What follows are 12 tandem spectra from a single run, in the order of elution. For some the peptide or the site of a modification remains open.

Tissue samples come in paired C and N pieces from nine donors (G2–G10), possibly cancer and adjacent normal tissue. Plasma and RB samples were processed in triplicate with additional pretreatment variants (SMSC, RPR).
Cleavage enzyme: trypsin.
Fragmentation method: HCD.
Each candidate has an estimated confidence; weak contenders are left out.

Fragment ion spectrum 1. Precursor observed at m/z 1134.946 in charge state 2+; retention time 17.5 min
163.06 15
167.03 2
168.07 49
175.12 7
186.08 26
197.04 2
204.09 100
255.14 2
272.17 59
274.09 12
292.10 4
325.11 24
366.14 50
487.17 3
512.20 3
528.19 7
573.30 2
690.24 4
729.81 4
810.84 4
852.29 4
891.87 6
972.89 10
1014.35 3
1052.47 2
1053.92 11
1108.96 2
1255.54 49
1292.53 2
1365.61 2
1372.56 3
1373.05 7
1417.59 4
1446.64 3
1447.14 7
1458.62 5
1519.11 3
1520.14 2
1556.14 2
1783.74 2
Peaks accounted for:
mz,ion
168.07,ox HexNAc-2H2O
175.12,y1
186.08,ox HexNAc-H2O
204.09,ox HexNAc
255.14,y2-NH3
272.17,y2
366.14,ox HexHexNAc
528.19,ox Hex2HexNAc
573.30,y5
729.81,Y2++
810.84,Y3++
891.87,Y4++
972.89,Y5++
1052.47,Y0
1255.54,Y1
1458.62,Y2
Assignment: SYNDSVDPR plus an N-glycan near 1216 Da; its composition is open 0.90

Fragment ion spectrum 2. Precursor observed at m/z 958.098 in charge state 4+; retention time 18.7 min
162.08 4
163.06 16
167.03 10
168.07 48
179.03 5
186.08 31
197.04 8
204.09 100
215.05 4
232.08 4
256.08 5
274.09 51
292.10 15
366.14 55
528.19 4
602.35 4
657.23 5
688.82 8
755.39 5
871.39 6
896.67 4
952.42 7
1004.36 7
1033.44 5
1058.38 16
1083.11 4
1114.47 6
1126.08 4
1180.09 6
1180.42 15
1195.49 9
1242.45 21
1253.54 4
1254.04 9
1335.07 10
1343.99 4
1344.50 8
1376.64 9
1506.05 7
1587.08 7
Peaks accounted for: no assignments
Assignment: no peptide assigned

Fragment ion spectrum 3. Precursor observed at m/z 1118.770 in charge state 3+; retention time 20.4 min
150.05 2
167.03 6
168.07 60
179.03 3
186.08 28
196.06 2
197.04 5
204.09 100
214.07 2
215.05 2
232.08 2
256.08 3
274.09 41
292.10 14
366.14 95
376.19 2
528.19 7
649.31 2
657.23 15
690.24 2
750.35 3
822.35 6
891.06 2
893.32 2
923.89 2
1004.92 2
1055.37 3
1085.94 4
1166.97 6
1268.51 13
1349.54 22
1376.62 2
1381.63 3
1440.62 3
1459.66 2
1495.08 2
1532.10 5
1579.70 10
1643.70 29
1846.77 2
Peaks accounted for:
mz,ion
168.07,ox HexNAc-2H2O
186.08,ox HexNAc-H2O
204.09,ox HexNAc
274.09,ox NeuAc-H2O
292.10,ox NeuAc
366.14,ox HexHexNAc
376.19,y3
528.19,ox Hex2HexNAc
649.31,y5
657.23,ox HexHexNAcNeuAc
750.35,y6
822.35,Y1++
923.89,Y2++
1004.92,Y3++
1085.94,Y4++
1166.97,Y5++
1440.62,Y0
1643.70,Y1
1846.77,Y2
Assignment: M(+15.99)DGASN(+1913.68)VTC(+57.02)INSR 0.90

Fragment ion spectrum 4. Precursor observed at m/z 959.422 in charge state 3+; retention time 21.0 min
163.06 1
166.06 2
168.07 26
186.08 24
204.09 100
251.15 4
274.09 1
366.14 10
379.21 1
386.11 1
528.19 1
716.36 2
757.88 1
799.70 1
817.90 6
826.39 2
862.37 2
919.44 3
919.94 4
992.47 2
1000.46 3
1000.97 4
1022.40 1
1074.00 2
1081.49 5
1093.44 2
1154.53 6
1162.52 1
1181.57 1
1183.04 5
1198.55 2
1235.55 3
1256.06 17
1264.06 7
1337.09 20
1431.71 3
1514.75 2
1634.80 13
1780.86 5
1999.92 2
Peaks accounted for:
mz,ion
168.07,ox HexNAc-2H2O
186.08,ox HexNAc-H2O
204.09,ox HexNAc
251.15,b2
366.14,ox HexHexNAc
379.21,b3
528.19,ox Hex2HexNAc
716.36,Y0++
817.90,Y1++
826.39,y6
919.44,Y2++
919.94,Y2++ M+1
992.47,Y2+Fuc++
1000.46,Y3++
1000.97,Y3++ M+1
1081.49,Y4++
1162.52,Y5++
1181.57,y9
1431.71,Y0
1634.80,Y1
1780.86,Y1+Fuc
1999.92,Y3
Assignment: IHQN(+1444.53)ITYQVC(+57.02)R 0.90

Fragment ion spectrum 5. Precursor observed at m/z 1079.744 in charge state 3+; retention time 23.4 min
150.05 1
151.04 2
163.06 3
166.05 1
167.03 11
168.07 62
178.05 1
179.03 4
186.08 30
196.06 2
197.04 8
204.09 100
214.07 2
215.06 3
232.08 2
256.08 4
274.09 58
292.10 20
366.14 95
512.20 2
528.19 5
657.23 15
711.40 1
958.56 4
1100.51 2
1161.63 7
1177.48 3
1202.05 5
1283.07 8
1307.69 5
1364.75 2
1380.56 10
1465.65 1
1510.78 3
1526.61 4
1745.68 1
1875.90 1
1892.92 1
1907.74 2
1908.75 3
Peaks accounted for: no assignments
Assignment: unknown

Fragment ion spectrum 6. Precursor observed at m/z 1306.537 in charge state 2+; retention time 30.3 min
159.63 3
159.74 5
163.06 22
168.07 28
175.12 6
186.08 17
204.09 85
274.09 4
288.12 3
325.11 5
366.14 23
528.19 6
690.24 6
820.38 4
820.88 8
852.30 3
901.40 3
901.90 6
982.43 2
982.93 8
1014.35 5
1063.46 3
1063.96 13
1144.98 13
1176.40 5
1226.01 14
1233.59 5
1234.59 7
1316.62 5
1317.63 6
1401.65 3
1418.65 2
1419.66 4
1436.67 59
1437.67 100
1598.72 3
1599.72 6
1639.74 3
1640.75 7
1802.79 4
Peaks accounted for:
mz,ion
168.07,ox HexNAc-2H2O
175.12,y1
186.08,ox HexNAc-H2O
204.09,ox HexNAc
288.12,b3
366.14,ox HexHexNAc
528.19,ox Hex2HexNAc
820.38,Y2++
901.40,Y3++
901.90,Y3++ M+1
982.43,Y4++
1063.46,Y5++
1233.59,Y0
1234.59,Y0 M+1
1436.67,Y1
1437.67,Y1 M+1
1639.74,Y2
Assignment: SAEFFNYTVR carrying about 1378 Da of N-glycan of unsettled composition 0.90

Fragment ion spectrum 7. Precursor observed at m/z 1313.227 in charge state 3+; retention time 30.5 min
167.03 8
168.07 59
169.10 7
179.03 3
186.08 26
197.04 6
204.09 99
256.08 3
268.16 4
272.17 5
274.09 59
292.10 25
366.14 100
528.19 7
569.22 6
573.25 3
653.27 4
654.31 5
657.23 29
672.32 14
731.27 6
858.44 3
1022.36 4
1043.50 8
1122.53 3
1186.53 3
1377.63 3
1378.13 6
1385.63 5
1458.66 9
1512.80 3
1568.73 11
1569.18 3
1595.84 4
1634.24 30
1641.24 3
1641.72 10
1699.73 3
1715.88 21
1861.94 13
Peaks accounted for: no assignments
Assignment: no reliable match

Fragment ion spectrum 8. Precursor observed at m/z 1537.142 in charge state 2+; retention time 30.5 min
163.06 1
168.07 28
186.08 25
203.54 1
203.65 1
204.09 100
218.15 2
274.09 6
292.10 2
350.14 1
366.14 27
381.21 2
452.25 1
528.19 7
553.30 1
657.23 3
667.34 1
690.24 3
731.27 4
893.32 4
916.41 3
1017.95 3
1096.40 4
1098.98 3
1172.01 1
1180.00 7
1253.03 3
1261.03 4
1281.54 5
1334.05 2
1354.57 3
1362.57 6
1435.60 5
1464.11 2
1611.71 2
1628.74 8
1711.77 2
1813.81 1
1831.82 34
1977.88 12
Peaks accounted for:
mz,ion
168.07,ox HexNAc-2H2O
186.08,ox HexNAc-H2O
204.09,ox HexNAc
218.15,y2
366.14,ox HexHexNAc
381.21,y3
452.25,y4
528.19,ox Hex2HexNAc
553.30,y5
667.34,y6
916.41,Y1++
1017.95,Y2++
1098.98,Y3++
1180.00,Y4++
1261.03,Y5++
1628.74,Y0
1831.82,Y1
1977.88,Y1+Fuc
Assignment: VDLEDFENNTAYAK with an N-glycan of about 1445 Da, composition not settled 0.90

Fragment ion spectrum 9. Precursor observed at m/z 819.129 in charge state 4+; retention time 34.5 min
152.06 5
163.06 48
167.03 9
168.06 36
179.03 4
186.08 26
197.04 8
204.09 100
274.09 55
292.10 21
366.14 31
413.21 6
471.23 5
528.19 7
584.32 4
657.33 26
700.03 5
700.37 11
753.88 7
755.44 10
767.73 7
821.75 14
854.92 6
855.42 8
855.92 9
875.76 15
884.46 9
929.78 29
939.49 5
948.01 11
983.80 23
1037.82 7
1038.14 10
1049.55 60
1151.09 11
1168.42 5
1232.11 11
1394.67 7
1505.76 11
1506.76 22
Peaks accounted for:
mz,ion
168.06,ox HexNAc-2H2O
186.08,ox HexNAc-H2O
204.09,ox HexNAc
366.14,ox HexHexNAc
413.21,y3
471.23,b4
528.19,ox Hex2HexNAc
584.32,b5
657.33,y5
700.03,Y1+++
700.37,Y1+++ M+1
767.73,Y2+++
821.75,Y3+++
875.76,Y4+++
884.46,y8
929.78,Y5+++
948.01,Y0++
1049.55,Y1++
1151.09,Y2++
1232.11,Y3++
Assignment: GLYHLNLTVGGIPFHEK plus an N-glycan near 1378 Da; its composition is open 0.90

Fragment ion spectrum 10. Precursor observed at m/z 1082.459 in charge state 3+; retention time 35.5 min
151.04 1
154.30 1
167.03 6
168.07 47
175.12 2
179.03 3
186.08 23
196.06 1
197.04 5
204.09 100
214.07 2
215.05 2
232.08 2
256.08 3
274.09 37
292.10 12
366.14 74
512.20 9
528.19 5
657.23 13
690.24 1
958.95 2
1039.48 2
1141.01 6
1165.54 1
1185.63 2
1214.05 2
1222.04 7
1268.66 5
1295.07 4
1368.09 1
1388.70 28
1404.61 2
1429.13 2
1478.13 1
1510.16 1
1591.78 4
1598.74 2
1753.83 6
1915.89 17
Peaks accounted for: no assignments
Assignment: unassigned

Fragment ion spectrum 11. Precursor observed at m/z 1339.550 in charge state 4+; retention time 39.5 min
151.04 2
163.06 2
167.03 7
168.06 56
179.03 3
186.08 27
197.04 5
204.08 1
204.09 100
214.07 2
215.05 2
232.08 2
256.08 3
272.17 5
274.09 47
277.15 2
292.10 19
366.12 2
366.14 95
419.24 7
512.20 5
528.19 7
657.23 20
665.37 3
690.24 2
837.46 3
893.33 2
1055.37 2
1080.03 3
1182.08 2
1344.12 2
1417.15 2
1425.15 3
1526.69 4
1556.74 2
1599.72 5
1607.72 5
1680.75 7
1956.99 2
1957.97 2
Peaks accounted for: no assignments
Assignment: no reliable match

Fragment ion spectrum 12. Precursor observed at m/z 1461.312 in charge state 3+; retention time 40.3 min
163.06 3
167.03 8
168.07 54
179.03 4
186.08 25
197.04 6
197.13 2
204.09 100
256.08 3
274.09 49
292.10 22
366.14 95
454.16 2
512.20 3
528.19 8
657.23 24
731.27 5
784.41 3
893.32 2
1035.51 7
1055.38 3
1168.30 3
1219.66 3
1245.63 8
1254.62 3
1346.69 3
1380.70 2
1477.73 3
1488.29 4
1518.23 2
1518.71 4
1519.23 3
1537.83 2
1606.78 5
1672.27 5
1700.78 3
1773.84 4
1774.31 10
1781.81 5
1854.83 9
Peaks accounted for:
mz,ion
168.07,ox HexNAc-2H2O
186.08,ox HexNAc-H2O
197.13,b2-H2O
204.09,ox HexNAc
366.14,ox HexHexNAc
512.20,ox HexHexNAcFuc
528.19,ox Hex2HexNAc
1035.51,y8
1245.63,y10
1254.62,Y1++
1346.69,y11
1477.73,y12
1518.23,Y4++
1606.78,y13
Assignment: ITNISAVEMTPLPTC(+57.02)LQFNR with an N-glycan of about 2077 Da, composition not settled 0.90